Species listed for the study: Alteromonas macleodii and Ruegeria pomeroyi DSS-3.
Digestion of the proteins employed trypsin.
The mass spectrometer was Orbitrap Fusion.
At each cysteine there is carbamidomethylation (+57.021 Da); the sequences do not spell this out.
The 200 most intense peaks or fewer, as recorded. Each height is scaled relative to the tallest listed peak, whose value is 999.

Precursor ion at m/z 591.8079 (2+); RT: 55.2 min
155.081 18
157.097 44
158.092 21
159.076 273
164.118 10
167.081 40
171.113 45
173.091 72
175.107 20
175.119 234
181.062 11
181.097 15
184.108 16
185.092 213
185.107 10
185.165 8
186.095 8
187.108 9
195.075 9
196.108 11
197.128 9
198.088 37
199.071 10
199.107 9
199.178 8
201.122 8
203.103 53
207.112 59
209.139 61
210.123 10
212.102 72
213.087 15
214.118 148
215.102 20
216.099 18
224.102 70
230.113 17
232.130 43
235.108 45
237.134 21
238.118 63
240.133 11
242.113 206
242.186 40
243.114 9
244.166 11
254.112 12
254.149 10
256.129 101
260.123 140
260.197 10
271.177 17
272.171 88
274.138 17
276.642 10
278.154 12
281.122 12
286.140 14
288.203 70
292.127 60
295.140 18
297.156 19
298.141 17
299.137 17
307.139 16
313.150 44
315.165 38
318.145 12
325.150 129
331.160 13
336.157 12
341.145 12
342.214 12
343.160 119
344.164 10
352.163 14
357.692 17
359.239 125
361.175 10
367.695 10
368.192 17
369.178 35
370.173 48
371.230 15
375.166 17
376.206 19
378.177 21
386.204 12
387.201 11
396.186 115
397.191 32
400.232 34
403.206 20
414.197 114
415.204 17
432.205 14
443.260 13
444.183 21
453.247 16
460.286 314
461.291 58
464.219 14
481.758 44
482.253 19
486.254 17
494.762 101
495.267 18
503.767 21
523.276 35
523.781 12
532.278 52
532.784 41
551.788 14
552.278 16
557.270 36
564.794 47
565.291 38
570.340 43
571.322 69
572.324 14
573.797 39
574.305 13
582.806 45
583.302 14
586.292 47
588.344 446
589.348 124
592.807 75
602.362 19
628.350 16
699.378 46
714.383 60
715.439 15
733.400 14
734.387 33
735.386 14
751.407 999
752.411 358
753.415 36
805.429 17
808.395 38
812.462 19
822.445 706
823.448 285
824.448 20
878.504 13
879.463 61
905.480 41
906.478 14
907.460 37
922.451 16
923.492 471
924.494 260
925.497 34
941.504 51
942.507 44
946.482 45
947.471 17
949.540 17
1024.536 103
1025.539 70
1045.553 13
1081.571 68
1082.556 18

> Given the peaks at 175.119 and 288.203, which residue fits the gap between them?
The match is leucine or isoleucine (L/I): gap 113.084, residue mass 113.084.

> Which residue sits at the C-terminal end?
Arginine (R).

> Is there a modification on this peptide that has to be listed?
No reportable modification.

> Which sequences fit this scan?
TGTTAYQTALR
How sure: very high, 99%

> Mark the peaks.
y1 175.12 | y2 288.20 | y3 359.24 | y4 460.29 | y5 588.34 | y6 751.41 | y6²⁺ 376.21 | y7 822.45 | y8 923.49 | y9 1024.54 | y10 1081.57 | b2 159.08 | b3 260.12 | b4 361.18 | b5 432.21 | y1-NH3 158.09 | y2-NH3 271.18 | y3-NH3 342.21 | y4-NH3 443.26 | y5-H2O 570.34 | y5-NH3 571.32 | y6-H2O 733.40 | y6-NH3 734.39 | y6-NH3²⁺ 367.70 | y8-H2O 905.48 | y8-H2O²⁺ 453.25 | y9-H2O²⁺ 503.77 | y10-H2O²⁺ 532.28 | b3-H2O 242.11 | b4-H2O 343.16 | b5-H2O 414.20 | a3 232.13 | p-H2O²⁺ 582.81 | TA-H2O internal 155.08 | TA internal 173.09 | TT-CO internal 175.11 | TT-H2O internal 185.09 | TT internal 203.10 | AY-CO internal 207.11 | QT-H2O internal 212.10 | QT internal 230.11 | AY internal 235.11 | TTA-H2O internal 256.13 | TTA internal 274.14 | YQ internal 292.13 | TAY-H2O internal 318.15 | GTTA internal 331.16 | TAY internal 336.16 | TT-H2O internal isotope 186.10 | b3-H2O isotope 243.11 | b4-H2O isotope 344.16 | b5-H2O isotope 415.20 | y4 isotope 461.29 | y10-H2O²⁺ isotope 532.78 | y5-NH3 isotope 572.32 | p-H2O²⁺ isotope 583.30 | y5 isotope 589.35 | y6-NH3 isotope 735.39 | y6 isotope 752.41 | y6 2nd isotope 753.42 | y7 isotope 823.45 | y7 2nd isotope 824.45 | y8-H2O isotope 906.48 | y8 isotope 924.49 | y8 2nd isotope 925.50 | y9 isotope 1025.54

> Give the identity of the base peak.
m/z 751.407 = y6; the last 6 residues (YQTALR), charge 1+.

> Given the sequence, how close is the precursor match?
Theory gives m/z 591.8093; the error is then -2.4 ppm.

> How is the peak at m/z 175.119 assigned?
m/z 175.119 is y1: the last residue (R), charge 1+.

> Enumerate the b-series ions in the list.
b2, b3, b4 and b5.